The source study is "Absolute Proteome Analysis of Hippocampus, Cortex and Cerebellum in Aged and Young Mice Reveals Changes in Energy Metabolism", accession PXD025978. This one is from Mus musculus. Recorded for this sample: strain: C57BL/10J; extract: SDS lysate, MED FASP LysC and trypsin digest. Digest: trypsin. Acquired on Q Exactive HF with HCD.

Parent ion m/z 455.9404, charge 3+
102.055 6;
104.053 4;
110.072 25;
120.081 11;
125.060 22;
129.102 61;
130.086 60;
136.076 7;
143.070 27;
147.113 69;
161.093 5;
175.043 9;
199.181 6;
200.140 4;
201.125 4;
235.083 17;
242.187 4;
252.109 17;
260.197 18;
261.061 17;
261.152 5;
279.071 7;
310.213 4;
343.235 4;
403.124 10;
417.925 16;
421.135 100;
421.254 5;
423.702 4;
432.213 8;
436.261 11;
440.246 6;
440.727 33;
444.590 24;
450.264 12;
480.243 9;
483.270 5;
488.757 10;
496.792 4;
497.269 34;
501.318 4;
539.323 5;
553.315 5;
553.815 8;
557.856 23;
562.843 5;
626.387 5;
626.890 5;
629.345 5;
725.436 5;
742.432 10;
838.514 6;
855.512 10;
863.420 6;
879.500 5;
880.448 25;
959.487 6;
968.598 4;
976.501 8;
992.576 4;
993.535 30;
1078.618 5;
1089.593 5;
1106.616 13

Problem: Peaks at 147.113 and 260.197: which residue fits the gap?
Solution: A gap of 113.084 fits leucine or isoleucine (L/I), residue mass 113.084.

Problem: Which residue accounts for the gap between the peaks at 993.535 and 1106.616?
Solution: The step is 113.081; leucine or isoleucine (L/I) has residue mass 113.084 and matches it.

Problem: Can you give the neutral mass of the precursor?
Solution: Result 1364.799 Da; calc: (m/z − 1.00728) × 3.

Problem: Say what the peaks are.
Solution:
147.113 y1
260.197 y2
501.318 y8^2
557.856 y9^2
626.387 y10^2
417.925 y10^3
252.109 b2
261.152 b4^2
880.448 b7
440.727 b7^2
993.535 b8
497.269 b8^2
1106.616 b9
553.815 b9^2
129.102 y1-H2O
130.086 y1-NH3
242.187 y2-H2O
235.083 b2-NH3
863.420 b7-NH3
432.213 b7-NH3^2
976.501 b8-NH3
488.757 b8-NH3^2
1089.593 b9-NH3
1078.618 a9
450.264 p-NH3^3
102.055 imm E
104.053 imm M
110.072 imm H
626.890 y10^2 13C

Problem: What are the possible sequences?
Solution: {"NHIRVMELLLK": 0.99}